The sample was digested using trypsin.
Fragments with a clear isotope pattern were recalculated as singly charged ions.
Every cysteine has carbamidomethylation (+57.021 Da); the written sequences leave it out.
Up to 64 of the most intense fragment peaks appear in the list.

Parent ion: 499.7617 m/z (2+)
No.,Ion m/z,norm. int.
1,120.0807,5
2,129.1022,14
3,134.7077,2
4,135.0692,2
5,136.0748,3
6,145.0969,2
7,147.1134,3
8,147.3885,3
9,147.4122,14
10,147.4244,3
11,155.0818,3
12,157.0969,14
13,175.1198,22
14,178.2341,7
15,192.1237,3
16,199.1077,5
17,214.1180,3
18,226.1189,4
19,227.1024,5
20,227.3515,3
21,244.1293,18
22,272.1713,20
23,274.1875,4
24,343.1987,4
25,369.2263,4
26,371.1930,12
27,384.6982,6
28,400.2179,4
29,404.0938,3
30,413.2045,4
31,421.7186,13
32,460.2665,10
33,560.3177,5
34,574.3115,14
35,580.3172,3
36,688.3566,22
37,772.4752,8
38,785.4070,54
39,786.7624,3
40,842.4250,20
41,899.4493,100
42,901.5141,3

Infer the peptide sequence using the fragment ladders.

Neutral precursor mass: 997.509 Da, from m/z 499.7617 at charge 2+.

y series, C-terminal residue first, counted from water plus a proton (19.018):
y1 175.1198: +156.1020 = R
y2 274.1875: +99.0677 = V
y3 460.2665: +186.0790 = W
y4 574.3115: +114.0450 = N
y5 688.3566: +114.0451 = N
y6 785.4070: +97.0504 = P
y7 842.4250: +57.0180 = G
y8 899.4493: +57.0243 = G
The whole peptide (MH+) lies 99.07 above the last y ion, matching V

Beginning at a proton (1.007), read the b ions from the N-terminus:
b? 157.0969: +156.0896 = a gap (could be R, or G + V, in either order)
b? 214.1180: +57.0211 = G

The matching peptide is VGGPNNWVR; 997.509 Da is its calculated mass.

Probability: 99%
Peaks accounted for:
y8: 899.4493
y6: 785.4070
y1: 175.1198
y5: 688.3566
y7: 842.4250
y4: 574.3115
a2: 129.1022
b2: 157.0969
y7^2: 421.7186
y3: 460.2665
y6-NH3^2: 384.6982
y7-NH3^2: 413.2045
y2: 274.1875
b3: 214.1180
GP internal: 155.0818